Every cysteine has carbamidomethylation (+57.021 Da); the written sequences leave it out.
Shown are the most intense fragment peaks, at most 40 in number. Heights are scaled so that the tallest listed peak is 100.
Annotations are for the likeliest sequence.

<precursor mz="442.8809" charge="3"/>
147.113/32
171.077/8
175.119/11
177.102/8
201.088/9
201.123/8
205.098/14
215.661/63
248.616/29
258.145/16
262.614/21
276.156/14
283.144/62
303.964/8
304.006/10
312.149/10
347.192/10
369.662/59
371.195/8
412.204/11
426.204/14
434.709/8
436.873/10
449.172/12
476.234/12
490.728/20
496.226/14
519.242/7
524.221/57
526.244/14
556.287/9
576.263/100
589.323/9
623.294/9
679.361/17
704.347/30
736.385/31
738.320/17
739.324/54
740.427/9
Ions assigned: [(147.113, "y1 +K"), (276.156, "y2 +E"), (347.192, "y3 +A"), (476.234, "y4 +E"), (589.323, "y5 +I"), (704.347, "y6 +D"), (524.221, "b4"), (262.614, "b4^2+"), (623.294, "b5 +V"), (312.149, "b5^2+"), (738.320, "b6 +D"), (369.662, "b6^2+"), (426.204, "b7^2+ +I"), (490.728, "b8^2+ +E"), (526.244, "b9^2+ +A"), (258.145, "y2-H2O"), (519.242, "y9-H2O^2+"), (496.226, "a4"), (436.873, "parent-H2O^3+"), (201.088, "int. EA")]
Ranking:
1. DRDHVDIEAEK (0.99)
Mods: none; Molecular formula: C54H87N17O22; Precursor error: -0.2 ppm; Intensity explained: 44%; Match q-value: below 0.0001; From protein: Bromodomain containing 7 (BRD7, A0A3Q1MKD4); Protein positions: 134-144; Species: Bos taurus; Precursor neutral mass: 1325.621 Da

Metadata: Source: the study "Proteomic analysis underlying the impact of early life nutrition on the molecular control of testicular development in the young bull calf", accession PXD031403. This sample is of Bos taurus origin. Recorded for this sample: material: testes parenchyma. Peptides were generated by digestion with trypsin. Instrument and fragmentation method: Q Exactive, HCD.